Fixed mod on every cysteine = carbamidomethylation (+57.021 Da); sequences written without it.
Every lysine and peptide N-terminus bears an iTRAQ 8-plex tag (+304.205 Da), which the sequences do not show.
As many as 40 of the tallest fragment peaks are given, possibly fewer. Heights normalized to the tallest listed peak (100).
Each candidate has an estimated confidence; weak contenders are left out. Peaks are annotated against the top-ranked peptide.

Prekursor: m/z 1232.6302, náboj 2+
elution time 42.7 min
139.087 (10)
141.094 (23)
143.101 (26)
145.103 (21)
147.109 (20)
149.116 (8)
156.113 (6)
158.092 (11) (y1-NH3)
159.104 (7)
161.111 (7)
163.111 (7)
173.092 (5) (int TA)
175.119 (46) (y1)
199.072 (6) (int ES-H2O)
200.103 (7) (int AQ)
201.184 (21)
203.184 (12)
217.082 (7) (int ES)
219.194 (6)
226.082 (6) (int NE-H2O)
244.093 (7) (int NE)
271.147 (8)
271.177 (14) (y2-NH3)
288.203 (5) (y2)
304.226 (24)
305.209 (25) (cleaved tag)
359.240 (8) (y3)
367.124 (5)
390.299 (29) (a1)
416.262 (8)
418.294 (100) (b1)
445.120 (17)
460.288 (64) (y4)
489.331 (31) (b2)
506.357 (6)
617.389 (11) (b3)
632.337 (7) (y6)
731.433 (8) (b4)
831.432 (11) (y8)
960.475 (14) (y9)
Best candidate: IAQNESELISDEAQGDTALR (0.99)
Monoisotopic mass: 2463.2396 Da | Bond coverage: 11 of 19 | Observed mass: 2463.246 Da

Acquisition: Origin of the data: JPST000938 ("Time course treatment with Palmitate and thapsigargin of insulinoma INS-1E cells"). In terms of species, the sample is from Rattus rattus. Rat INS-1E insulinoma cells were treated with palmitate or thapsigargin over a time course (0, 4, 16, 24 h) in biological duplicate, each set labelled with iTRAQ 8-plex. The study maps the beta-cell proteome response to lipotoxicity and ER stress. Recorded for this sample: material: INS-1E insulinoma cells; strain: INS-1E. Proteins were digested with trypsin. Note that the data were acquired on LTQ Orbitrap Velos with HCD fragmentation.